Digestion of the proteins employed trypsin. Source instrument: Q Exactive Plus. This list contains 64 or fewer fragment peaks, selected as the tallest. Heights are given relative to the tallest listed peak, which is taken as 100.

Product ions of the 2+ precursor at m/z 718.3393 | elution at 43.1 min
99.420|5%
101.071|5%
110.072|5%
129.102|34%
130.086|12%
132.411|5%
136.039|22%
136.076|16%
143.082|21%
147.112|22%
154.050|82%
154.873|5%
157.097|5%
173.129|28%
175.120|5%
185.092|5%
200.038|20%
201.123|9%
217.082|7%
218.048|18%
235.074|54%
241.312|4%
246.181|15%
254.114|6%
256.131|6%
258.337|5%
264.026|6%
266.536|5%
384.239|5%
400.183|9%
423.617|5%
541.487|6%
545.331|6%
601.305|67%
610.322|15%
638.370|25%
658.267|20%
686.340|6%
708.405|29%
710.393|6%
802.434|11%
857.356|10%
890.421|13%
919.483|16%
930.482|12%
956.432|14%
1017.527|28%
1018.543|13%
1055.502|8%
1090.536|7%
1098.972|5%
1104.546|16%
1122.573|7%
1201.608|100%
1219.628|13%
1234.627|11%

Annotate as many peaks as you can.
y1 +K at 147.112, y2 +V at 246.181, y5 +EAV at 545.331, y7 +QE at 802.434, y8 +Q at 930.482, y9 +S at 1017.527, y10 +S at 1104.546, y11 +P at 1201.608, y11 2+ at 601.305, b2 +SM(ox) at 235.074, y1-H2O at 129.102, y1-NH3 at 130.086, parent-CH4SO 2+ at 686.340, int. PSSQ at 400.183, imm(Q) at 101.071

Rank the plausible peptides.
SM(ox)PSSQQEEAVVK
Conf.: 0.99

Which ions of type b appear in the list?
b2.

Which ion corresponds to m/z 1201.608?
The ion y11 accounts for m/z 1201.608: the last 11 residues (PSSQQEEAVVK), charge 1+.

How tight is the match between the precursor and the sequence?
Error in ppm: -1.4 (calculated m/z 718.3403).